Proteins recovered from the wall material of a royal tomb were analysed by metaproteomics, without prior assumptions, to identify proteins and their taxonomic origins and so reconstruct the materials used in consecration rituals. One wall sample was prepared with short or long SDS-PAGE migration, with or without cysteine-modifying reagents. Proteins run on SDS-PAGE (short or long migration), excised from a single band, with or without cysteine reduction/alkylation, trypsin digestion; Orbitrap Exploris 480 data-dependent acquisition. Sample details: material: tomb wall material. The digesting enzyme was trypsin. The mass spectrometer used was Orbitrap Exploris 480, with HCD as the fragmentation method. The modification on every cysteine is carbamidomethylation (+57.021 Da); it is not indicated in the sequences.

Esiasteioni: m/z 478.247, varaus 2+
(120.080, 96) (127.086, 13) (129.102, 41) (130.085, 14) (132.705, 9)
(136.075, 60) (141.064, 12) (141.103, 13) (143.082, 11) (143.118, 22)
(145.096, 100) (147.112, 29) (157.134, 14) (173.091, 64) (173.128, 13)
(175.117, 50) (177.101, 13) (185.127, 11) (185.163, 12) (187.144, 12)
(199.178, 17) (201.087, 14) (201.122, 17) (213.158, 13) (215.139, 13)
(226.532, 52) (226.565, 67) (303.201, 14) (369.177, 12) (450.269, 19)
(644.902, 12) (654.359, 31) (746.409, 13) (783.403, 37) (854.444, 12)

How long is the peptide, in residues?
Peptide length = 9 residues.

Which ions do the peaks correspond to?
y1+ 147.11, y3+ 303.20, y4+ 450.27, y6+ 654.36, y7+ 783.40, y8+ 854.44, b2+ 173.09, y1-H2O+ 129.10, y1-NH3+ 130.09, a2+ 145.10, int AE 201.09, Imm-F 120.08

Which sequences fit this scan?
TAEGFFGVK
Chance of being right: 99%